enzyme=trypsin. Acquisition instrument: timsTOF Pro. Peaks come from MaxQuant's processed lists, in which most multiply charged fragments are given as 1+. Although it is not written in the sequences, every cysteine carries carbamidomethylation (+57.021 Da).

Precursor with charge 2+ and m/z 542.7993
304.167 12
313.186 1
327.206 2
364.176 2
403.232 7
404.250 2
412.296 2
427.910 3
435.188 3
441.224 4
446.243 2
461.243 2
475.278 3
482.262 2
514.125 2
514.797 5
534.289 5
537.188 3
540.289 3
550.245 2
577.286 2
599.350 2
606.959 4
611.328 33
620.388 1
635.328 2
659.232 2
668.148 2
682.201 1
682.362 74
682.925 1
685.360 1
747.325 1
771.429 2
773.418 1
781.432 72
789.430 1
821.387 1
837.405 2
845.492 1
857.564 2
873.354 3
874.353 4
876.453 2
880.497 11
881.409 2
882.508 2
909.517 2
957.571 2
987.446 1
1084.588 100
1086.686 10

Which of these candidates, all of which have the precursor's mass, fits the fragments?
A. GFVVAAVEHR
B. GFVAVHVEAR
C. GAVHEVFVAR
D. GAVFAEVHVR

A, sequence GFVVAAVEHR. Match counts for b and y ions: 9 for A, 4 for B, 0 for C and 1 for D.

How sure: confident, 99%
Identified fragments:
  441.224 y3
  540.289 y4
  611.328 y5
  682.362 y6
  781.432 y7
  880.497 y8
  304.167 b3
  403.232 b4
  773.418 b8
  534.289 precursor-NH3^2
  1084.588 precursor